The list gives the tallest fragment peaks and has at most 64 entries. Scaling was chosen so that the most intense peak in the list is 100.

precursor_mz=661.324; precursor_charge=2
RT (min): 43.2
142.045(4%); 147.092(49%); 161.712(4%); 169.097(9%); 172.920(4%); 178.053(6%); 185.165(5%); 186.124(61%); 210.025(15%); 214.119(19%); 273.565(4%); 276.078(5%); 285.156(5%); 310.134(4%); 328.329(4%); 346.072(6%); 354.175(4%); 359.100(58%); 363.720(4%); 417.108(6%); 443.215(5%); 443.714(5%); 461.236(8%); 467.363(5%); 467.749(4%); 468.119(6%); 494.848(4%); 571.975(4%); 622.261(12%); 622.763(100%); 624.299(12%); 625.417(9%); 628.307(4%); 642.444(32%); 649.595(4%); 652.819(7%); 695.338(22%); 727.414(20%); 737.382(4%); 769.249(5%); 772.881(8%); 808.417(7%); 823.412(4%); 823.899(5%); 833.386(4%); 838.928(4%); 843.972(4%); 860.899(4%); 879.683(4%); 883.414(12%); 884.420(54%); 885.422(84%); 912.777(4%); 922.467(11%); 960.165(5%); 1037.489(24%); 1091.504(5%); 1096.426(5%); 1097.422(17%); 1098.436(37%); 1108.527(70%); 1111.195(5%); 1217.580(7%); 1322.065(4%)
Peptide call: NVADNLAYNAEK (confidence 99%)
Mods: none; Elemental formula: C56H88N16O21; Calculated mass: 1320.6310 Da; Intensity explained: 26%; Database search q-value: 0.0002; From protein: Chaperone protein DnaK (dnaK, Q3ZYV1); Residues: 537-548; Residues whose order the peaks leave open: N1-V2, N9-K12
Ions assigned: y4 461.236, y5 624.299, y6 695.338, y7 808.417, y8 922.467, y9 1037.489, y10 1108.527, b2 214.119, b3 285.156, y10-NH3 1091.504, a2 186.124

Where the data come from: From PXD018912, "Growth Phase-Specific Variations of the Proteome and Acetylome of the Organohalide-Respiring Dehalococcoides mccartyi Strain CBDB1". Sampled organism(s): Dehalococcoides mccartyi CBDB1. Urea lysis with freeze/thaw and sonication, DTT/IAA, trypsin digestion, C18 desalting; acetyl-lysine peptides enriched with PTMScan antibody beads; nanoLC C18 100 min gradient, Orbitrap Fusion or Q Exactive HF, HCD data-dependent acquisition. Sample conditions: strain: CBDB1; material: cells; medium: carbonate-buffered synthetic medium with acetate, hydrogen and 1,2,3-trichlorobenzene. enzyme=trypsin.